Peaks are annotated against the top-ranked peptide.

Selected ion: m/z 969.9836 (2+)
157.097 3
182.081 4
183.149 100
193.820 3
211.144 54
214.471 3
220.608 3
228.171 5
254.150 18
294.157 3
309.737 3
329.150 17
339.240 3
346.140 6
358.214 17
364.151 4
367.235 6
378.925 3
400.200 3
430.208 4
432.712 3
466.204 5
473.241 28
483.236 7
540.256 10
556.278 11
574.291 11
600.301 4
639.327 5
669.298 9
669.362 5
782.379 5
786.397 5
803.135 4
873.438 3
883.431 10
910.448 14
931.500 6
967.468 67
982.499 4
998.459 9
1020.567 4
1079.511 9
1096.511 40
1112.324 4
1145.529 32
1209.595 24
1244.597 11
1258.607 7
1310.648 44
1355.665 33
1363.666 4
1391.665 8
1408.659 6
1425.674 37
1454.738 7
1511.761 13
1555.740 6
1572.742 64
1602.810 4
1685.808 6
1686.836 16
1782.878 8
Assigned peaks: 182.081 y1 +Y | 329.150 y2 +F | 910.448 y7 | 967.468 y8 +G | 1096.511 y9 +E | 1209.595 y10 +I | 1310.648 y11 +T | 1425.674 y12 +D | 1572.742 y13 +F | 1685.808 y14 +I | 1782.878 y15 +P | 157.097 b2 +GV | 254.150 b3 +P | 367.235 b4 +I | 1511.761 b14 | 1408.659 y12-NH3 | 883.431 y15-NH3²⁺ | 339.240 a4 | 183.149 internal-PI-CO | 211.144 internal-PI | 346.140 internal-FDT-H2O | 358.214 internal-PIF | 364.151 internal-FDT | 473.241 internal-PIFD | 483.236 internal-PRND | 574.291 internal-PIFDT
Best hit: GVPIFDTIEGPRNDVFY - 99%
Modifications: none
Chemical formula: C90H131N21O27
Protein match: Eukaryotic translation initiation factor 2A (eif-2A, Q19052)
Neutral mass: 1937.953 Da
Specificity: one end was not made by the enzyme

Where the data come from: organism=Caenorhabditis elegans. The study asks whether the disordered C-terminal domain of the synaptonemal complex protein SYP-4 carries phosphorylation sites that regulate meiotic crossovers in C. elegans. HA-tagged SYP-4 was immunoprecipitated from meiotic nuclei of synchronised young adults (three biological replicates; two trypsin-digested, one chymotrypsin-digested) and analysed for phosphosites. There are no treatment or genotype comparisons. Sample conditions: strain: syp-4::ha(ie29); gfp::cosa-1(meIs8); genotype: HA-tagged SYP-4, GFP-tagged COSA-1; material: meiotic nuclei from germline; time: young adult (48 hours after L1); medium: peptone-enriched nematode growth medium with E. coli OP50; treatment: bait: anti-HA antibody (SYP-4::HA); extract: anti-HA immunoprecipitation, in-gel digestion. Digested with chymotrypsin.